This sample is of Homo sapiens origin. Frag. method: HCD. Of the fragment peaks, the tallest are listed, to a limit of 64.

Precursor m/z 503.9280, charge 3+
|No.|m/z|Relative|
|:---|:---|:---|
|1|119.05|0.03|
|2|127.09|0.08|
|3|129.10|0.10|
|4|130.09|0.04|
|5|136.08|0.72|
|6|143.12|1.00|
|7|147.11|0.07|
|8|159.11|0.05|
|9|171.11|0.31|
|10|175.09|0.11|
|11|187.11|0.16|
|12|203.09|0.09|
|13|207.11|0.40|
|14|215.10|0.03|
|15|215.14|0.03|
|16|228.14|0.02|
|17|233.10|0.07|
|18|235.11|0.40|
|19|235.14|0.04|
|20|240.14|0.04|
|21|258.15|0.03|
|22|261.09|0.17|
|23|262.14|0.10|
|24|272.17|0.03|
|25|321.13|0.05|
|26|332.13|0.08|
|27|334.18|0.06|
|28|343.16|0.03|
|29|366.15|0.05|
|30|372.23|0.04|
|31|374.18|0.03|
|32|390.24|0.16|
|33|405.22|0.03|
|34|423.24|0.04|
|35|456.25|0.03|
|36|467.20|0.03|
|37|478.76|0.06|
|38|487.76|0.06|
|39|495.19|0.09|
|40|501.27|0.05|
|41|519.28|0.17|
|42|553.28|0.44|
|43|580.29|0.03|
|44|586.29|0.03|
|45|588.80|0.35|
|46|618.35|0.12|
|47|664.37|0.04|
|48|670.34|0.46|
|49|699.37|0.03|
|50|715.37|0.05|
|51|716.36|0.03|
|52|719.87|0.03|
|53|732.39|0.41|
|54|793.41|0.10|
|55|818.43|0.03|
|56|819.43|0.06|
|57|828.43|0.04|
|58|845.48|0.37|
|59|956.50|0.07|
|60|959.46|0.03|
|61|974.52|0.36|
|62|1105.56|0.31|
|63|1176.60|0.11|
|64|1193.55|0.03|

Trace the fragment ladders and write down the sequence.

The neutral mass of the precursor (m/z 503.9280, 3+) is 1508.762 Da.

y ions in order from the C-terminus, measured from water plus a proton (19.018):
y1 147.11: +128.09 = K
y2 262.14: +115.03 = D
y3 390.24: +128.10 = K
y4 519.28: +129.04 = E
y5 618.35: +99.07 = V
y6 732.39: +114.04 = N
y7 845.48: +113.09 = L/I
y8 974.52: +129.04 = E
y9 1105.56: +131.04 = M
y10 1176.60: +71.04 = A
MH+ exceeds the last y ion by 333.17, corresponding to a gap (residues unknown)

b ladder from the N-terminus, baseline proton = 1.007:
b2 171.11: +170.10 = maybe A + V, or G + L/I; order not shown
b3 334.18: +163.07 = Y
b4 405.22: +71.04 = A

That gives <gap 170.10>YAMELNVEKDK; these steps do not settle the rest. Any L could be I.

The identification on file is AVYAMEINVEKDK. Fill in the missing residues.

AV weighs 170.106, for the gap of 170.10.
Total: 1508.754 Da calculated, 1508.762 Da from the precursor.

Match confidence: very high, 99%
Ions assigned:
mz,ion
129.10,y1-H2O+
130.09,y1-NH3+
136.08,immonium Y
143.12,a2+
147.11,y1+
171.11,b2+
175.09,int. AM-CO
187.11,y3-NH3++
203.09,int. AM
207.11,int. YA-CO
228.14,int. IN
233.10,int. ME-CO
235.11,int. YA
240.14,int. EK-H2O
258.15,int. EK
261.09,int. ME
262.14,y2+
332.13,int. AME
334.18,b3+
343.16,int. NVE
366.15,int. YAM
372.23,y3-H2O+
374.18,int. MEI
390.24,y3+
405.22,b4+
423.24,y7++
456.25,int. EINV
478.76,y8-H2O++
487.76,y8++
495.19,int. YAME
501.27,y4-H2O+
519.28,y4+
553.28,y9++
580.29,y10-NH3++
588.80,y10++
618.35,y5+
670.34,y11++
715.37,y6-NH3+
719.87,y12++
732.39,y6+
845.48,y7+
956.50,y8-H2O+
974.52,y8+
1105.56,y9+
1176.60,y10+